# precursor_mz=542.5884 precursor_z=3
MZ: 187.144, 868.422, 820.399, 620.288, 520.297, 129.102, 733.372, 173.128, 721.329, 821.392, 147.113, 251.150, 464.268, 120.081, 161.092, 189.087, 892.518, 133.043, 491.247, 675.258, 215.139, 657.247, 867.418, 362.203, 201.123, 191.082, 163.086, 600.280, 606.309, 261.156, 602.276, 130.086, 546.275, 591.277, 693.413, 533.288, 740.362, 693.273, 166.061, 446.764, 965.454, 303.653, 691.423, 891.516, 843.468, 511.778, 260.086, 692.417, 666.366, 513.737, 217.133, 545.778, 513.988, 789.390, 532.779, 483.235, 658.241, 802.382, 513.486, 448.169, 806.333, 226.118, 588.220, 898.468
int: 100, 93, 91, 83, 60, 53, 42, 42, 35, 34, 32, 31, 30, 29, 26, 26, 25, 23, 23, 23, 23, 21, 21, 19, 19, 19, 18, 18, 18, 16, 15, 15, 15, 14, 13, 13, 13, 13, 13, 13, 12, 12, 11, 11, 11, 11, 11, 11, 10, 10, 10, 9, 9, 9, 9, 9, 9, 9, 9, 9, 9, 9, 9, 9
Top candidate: TSSGDASSLSIEETNK (prob. 0.99)
Molecular formula: C64H108N18O31
Matched intensity: 34%
Cleavages seen: 10 of 15
Residues whose order the peaks leave open: T1-S2, S3-D5, A6-S8
Identified fragments:
129.102 y1-H2O
130.086 y1-NH3
147.113 y1
161.092 a2
189.087 b2
260.086 internal-SGD
261.156 y2
362.203 y3
448.169 b5
491.247 y4
588.220 b7-H2O
602.276 y5-H2O
620.288 y5
675.258 b8-H2O
693.273 b8
733.372 y6
820.399 y7

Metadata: Sampled organism(s): Homo sapiens. Recorded for this sample: strain: U2OS; treatment: untreated; time: 0 h; extract: His10-SUMO-2 conjugate purification (denaturing). Proteins were proteolysed with trypsin. Fragmentation = HCD.